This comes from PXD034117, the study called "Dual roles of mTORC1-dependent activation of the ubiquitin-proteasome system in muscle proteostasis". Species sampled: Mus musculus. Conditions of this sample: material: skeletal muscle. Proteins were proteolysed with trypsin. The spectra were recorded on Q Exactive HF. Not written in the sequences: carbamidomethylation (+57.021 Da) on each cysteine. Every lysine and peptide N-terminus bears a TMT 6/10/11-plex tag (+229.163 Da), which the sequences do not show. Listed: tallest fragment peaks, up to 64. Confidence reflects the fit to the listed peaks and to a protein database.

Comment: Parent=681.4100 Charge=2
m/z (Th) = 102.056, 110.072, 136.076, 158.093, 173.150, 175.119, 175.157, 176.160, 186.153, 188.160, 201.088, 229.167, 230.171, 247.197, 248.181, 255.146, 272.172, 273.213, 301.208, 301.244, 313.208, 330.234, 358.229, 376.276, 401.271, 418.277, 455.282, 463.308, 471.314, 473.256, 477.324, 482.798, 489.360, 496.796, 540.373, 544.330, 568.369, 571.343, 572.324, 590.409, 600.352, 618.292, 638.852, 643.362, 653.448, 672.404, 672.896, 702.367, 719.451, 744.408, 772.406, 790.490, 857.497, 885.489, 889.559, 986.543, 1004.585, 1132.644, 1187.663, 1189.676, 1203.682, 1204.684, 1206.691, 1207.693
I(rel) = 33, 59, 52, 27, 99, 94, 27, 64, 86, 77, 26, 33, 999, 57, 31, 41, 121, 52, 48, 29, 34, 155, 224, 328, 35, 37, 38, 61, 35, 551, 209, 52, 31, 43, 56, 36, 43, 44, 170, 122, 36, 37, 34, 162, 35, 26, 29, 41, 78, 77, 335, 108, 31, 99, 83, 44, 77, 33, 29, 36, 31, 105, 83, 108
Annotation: cleaved tag 230.171; b2 473.256; b5 772.406; y1 376.276; b1 358.229; y2 477.324; b3 572.324; b4 643.362; a1 330.234; y3 590.409; y5 790.490; b6 885.489; y6 889.559; y4 719.451; a5 744.408; y7 1004.585; b7 986.543; a3 544.330; imm E 102.056; a6 857.497; precursor-NH3++ 672.896; int. AE 201.088; precursor-H2O++ 672.404
Leading candidate: QDVAEITK, probability 99%
Modifications: only the fixed ones
Precursor mass error: +6.4 ppm
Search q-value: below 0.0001
Observed mass: 1360.805 Da
Order not fixed by the main ion series: none